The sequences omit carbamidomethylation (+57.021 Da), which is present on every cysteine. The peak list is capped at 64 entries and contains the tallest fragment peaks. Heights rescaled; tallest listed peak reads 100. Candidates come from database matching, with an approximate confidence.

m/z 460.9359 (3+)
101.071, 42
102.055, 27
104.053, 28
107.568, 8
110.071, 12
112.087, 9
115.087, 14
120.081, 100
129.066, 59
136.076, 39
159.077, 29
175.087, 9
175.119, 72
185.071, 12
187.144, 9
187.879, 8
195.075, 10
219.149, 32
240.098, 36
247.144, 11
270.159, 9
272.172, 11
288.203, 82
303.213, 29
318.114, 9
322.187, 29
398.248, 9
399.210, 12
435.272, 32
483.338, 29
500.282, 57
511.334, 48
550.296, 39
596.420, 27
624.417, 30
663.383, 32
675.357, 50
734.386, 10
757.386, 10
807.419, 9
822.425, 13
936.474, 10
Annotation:
112.087  immonium R-NH3
175.119  y(1)
288.203  y(2)
398.248  b(4)
483.338  a(5)
500.282  y(4)
511.334  b(5)
596.420  a(6)
624.417  b(6)
757.386  y(7)
Rank 1: RLGALLAADPDLR 99%
Formula: C60H105N19O18; Calculated monoisotopic mass: 1379.7885 Da; Precursor mass error: -1.9 ppm; Backbone bonds with an ion: 6 of 12; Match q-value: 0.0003; Precursor neutral mass: 1379.786 Da

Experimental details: The sample was taken from Microbacterium sp. Sample details: strain: HG3. The protease used was trypsin. For these measurements the instrument was Q Exactive HF.